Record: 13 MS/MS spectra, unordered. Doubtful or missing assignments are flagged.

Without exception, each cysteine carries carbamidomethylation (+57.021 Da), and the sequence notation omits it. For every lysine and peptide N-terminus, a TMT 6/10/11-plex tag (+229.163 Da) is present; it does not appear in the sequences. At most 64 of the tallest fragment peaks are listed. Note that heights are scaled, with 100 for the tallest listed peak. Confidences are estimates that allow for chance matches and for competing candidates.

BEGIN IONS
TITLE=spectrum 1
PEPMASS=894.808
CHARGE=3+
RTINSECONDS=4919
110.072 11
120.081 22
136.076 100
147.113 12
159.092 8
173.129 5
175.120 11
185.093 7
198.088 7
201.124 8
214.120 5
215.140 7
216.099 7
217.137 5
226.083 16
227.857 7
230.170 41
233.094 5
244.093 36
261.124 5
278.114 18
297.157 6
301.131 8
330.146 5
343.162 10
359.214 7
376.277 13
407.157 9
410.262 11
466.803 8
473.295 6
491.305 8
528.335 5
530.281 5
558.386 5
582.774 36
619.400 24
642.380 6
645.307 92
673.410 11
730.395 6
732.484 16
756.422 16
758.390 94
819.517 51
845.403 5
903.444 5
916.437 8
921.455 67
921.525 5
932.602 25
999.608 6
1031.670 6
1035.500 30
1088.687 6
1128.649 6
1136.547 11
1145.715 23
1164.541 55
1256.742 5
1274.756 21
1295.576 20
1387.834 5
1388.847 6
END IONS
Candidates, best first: no confident match

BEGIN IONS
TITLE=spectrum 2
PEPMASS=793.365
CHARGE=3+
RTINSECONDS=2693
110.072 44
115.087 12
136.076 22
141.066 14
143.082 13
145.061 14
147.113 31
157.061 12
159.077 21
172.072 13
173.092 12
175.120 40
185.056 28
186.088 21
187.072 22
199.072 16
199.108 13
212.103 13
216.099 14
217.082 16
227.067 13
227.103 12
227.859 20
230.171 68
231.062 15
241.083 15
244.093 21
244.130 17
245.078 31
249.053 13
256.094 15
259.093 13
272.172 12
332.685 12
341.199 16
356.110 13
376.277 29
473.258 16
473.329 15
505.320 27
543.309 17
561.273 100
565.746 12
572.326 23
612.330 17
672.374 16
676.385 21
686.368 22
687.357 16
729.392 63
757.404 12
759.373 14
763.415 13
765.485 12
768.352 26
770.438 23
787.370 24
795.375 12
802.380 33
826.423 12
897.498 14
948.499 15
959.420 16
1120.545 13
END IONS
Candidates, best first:
  DTDPEGDNGQGDGGASGNEK, 90%
Formula: C88[13C]8H150N26[15N]2O42 | Matched intensity: 26% | Cleavages seen: 9 of 19
What each peak is: 230.17 whole tag, 376.28 y1, 505.32 y2, 561.27 b3, 676.39 y4, 759.37 a5, 763.42 y5, 787.37 b5, 948.50 y8, 959.42 b7, 1120.55 y10

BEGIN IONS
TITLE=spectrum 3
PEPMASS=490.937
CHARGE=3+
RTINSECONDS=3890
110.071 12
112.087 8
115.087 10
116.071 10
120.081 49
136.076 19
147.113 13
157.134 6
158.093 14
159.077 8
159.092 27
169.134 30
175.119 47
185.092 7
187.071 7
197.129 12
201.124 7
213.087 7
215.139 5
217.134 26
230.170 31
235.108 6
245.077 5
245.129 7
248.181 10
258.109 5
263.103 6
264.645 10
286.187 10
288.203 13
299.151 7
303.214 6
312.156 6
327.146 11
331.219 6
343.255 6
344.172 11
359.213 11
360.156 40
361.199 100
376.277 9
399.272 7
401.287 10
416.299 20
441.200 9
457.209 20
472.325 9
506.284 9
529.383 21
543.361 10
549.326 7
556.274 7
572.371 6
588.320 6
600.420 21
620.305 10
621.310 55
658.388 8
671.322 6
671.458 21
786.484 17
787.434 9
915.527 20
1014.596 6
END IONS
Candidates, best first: none found

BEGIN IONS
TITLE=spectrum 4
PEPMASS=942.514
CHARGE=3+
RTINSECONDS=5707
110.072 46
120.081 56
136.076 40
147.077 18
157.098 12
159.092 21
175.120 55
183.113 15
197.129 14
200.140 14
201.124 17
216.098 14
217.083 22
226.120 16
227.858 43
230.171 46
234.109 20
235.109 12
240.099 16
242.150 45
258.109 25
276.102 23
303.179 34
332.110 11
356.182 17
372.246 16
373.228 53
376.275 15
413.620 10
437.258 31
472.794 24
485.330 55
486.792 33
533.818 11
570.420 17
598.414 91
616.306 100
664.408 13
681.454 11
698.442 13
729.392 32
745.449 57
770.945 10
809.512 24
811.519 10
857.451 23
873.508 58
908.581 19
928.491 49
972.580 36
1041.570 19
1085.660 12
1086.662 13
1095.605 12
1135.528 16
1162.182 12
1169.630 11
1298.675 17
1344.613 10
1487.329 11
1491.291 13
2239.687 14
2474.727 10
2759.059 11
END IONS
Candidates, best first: unassigned

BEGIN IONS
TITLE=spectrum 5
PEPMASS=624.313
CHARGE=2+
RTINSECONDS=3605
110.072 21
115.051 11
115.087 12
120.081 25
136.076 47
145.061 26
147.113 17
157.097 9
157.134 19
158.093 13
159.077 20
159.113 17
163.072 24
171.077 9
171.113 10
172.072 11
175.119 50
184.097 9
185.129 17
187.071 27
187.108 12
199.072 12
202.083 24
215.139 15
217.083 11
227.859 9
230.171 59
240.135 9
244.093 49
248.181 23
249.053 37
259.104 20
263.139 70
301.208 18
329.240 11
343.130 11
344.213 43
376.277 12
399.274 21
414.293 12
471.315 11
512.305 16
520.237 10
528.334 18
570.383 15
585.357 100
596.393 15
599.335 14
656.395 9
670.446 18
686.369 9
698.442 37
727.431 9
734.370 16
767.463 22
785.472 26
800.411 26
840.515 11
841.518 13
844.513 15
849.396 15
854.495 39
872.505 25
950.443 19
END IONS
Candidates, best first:
  NPASSNANPF, 70%
What each peak is: 120.08 immonium F, 230.17 whole tag, 263.14 y2, 344.21 b1, 512.31 b3, 599.34 b4, 686.37 b5, 800.41 b6

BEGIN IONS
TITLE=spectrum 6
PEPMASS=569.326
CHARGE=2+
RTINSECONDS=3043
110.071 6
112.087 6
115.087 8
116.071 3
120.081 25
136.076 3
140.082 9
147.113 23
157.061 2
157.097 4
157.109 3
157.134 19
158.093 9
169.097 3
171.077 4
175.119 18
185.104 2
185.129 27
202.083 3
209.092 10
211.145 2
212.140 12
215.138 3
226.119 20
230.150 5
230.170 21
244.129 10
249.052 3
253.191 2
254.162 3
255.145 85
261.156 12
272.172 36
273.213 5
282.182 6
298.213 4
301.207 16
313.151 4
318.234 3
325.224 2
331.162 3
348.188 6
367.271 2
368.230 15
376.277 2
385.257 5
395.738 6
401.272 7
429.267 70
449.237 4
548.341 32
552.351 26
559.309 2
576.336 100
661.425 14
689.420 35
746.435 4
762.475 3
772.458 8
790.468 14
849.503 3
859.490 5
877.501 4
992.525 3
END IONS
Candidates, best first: no peptide assigned

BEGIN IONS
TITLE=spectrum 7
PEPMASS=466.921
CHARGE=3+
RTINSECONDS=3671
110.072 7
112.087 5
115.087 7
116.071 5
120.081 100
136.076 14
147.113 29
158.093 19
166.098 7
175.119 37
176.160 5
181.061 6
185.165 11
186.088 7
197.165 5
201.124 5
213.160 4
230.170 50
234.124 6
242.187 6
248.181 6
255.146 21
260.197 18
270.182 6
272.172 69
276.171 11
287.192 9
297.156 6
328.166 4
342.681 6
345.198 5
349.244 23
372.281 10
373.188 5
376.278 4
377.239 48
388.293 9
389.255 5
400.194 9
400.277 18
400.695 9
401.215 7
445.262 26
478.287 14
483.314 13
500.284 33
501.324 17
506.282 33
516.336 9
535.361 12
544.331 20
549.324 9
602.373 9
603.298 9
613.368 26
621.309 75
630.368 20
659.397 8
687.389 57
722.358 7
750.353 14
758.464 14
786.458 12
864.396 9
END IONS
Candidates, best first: none found

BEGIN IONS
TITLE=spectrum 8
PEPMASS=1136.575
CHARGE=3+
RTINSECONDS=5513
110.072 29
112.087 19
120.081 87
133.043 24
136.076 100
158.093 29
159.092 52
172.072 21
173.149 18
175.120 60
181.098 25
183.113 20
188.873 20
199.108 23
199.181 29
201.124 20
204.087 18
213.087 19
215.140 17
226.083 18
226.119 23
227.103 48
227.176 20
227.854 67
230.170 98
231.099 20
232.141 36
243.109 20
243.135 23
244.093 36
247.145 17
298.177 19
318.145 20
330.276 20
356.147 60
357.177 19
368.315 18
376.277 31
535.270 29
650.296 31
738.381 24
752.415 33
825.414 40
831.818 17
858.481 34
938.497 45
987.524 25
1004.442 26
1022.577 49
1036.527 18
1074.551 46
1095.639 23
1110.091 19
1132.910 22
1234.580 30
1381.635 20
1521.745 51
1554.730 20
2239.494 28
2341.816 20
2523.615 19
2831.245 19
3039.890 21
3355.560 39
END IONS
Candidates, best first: none found

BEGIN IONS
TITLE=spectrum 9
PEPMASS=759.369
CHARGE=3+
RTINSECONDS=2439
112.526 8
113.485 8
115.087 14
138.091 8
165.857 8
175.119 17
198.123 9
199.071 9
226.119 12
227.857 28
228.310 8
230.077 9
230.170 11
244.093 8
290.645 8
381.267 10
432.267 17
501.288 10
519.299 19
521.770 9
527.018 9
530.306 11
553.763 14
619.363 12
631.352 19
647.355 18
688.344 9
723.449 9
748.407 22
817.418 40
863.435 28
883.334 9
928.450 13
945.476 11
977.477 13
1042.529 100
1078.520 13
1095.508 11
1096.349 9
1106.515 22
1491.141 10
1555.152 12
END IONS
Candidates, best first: unknown

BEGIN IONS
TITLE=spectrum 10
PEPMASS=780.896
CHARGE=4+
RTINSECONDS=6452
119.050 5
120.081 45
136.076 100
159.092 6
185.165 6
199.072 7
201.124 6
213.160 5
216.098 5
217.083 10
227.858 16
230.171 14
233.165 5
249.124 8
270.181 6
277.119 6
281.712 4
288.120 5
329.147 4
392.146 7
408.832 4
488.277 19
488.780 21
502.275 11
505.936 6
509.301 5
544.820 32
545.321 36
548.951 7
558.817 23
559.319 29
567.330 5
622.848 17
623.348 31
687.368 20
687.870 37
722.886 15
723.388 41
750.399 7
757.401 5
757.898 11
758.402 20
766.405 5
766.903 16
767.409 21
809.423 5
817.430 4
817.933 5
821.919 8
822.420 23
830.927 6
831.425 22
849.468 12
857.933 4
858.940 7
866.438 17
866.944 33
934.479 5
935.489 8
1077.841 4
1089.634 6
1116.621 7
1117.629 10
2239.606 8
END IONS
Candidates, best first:
  YSYSPSKAEEM[+15.9949]EQIVSGTAERQR, 60%
What each peak is: 136.08 immonium Y, 230.17 whole tag, 502.28 y9 2+, 558.82 y10 2+, 559.32 y10 2+ isotope, 622.85 y11 2+, 687.37 y12 2+, 817.43 y7, 1116.62 y10

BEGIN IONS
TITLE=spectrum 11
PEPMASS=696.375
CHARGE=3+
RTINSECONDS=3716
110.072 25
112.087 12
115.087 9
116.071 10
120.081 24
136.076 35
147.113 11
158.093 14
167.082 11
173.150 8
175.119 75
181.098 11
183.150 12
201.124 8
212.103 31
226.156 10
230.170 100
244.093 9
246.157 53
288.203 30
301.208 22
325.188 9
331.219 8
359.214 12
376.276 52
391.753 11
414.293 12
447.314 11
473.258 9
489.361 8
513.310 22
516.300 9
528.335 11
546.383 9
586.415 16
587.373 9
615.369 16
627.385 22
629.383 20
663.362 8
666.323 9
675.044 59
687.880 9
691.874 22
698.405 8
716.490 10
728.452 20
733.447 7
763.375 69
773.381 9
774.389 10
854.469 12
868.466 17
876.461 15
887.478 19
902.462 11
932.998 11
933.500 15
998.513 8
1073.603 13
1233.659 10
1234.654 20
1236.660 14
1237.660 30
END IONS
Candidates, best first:
  ALNSM[+15.9949]GQDLERPLELR, 95%
Formula: C85[13C]4H152N25[15N]O29S | Matched intensity: 35% | Cleavages seen: 9 of 15
What each peak is: 112.09 immonium R-NH3, 158.09 y1-NH3, 175.12 y1, 230.17 whole tag, 288.20 y2, 301.21 b1, 414.29 b2, 513.31 y8 2+, 528.34 b3, 587.37 a4, 615.37 b4, 627.39 y5, 663.36 y11 2+, 675.04 precursor-CH4SO 3+, 698.41 b5-CH4SO, 998.51 b8-CH4SO

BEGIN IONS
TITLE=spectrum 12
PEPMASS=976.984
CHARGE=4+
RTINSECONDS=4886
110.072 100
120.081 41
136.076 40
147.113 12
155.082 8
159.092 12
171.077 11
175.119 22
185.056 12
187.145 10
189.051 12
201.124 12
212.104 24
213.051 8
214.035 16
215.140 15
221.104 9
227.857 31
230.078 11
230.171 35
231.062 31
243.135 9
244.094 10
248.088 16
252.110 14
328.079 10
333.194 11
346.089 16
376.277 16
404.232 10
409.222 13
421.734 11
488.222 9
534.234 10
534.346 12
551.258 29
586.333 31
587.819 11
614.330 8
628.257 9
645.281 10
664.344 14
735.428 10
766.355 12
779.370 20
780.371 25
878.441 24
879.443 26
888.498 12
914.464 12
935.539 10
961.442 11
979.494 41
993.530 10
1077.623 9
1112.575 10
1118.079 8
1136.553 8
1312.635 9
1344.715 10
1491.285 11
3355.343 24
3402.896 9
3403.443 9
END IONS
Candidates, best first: not identified

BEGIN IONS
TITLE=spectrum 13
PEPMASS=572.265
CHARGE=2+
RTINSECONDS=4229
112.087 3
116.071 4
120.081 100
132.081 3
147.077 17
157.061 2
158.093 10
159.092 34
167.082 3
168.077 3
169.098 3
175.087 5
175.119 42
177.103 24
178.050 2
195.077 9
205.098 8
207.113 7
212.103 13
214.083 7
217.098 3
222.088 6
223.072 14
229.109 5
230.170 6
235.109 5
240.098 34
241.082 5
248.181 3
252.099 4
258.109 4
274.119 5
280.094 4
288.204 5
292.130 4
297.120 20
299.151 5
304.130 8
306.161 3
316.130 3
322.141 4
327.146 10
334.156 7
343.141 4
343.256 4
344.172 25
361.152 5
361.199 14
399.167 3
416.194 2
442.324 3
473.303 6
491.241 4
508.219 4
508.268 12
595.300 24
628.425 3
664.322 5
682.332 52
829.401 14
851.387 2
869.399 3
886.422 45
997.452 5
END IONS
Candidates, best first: no confident match

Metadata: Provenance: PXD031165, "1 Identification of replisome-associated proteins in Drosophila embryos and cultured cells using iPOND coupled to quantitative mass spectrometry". The sample analysed here came from Drosophila melanogaster. Sample details: extract: iPOND streptavidin pull-down of EdU-labelled nascent chromatin; multiplexed conditions: EdU pulse and thymidine chase replicates. Peptides were produced with trypsin as the protease. Fragmentation used: HCD.